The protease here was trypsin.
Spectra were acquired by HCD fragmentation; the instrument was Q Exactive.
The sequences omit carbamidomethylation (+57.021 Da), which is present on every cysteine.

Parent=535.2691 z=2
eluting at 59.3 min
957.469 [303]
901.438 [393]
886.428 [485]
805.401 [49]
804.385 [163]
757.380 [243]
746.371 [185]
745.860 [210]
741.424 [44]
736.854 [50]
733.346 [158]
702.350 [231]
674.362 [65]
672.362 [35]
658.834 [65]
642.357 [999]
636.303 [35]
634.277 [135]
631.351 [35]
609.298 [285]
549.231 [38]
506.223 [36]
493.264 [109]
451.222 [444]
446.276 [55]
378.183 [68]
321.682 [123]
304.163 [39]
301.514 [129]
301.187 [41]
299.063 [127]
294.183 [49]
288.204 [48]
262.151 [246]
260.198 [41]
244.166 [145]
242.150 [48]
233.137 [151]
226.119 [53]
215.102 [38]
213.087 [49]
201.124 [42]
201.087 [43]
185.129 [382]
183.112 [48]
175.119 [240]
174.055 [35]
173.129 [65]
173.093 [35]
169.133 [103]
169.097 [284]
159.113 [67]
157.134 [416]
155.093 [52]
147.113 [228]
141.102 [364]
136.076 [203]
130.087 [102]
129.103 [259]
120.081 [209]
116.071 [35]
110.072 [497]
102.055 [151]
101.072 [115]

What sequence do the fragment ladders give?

Precursor m/z = 535.2691, charge = 2+, neutral mass = 1068.524 Da.

y series | from C-terminus | start H2O + H+ (19.018):
y1 175.119: +156.101 = R
y2 262.151: +87.032 = S
y4 506.223: +244.072 = tentatively D + E, or M(+15.99) + P, order unknown
y5 634.277: +128.054 = Q
y6 733.346: +99.069 = V
y7 804.385: +71.039 = A
y8 901.438: +97.053 = P
Subtracting the last y ion from MH+: 168.09 = tentatively A + P, order unknown

The steps fix [gap 168.09]PAVQ[gap 244.072]SR, where a mass stands for residues that they leave open.

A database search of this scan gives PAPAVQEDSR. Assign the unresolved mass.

- PA: calculated 168.090, observed 168.09
- ED: calculated 244.070, observed 244.072
Peptide mass: 1068.520 Da (calculated).

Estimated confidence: almost certain, 99%
Explained peaks:
m/z 451.222: y8(2+)
m/z 901.438: y8
m/z 141.102: a2
m/z 169.097: b2
m/z 262.151: y2
m/z 175.119: y1
m/z 804.385: y7
m/z 733.346: y6
m/z 102.055: immonium E
m/z 634.277: y5
m/z 101.072: immonium Q
m/z 506.223: y4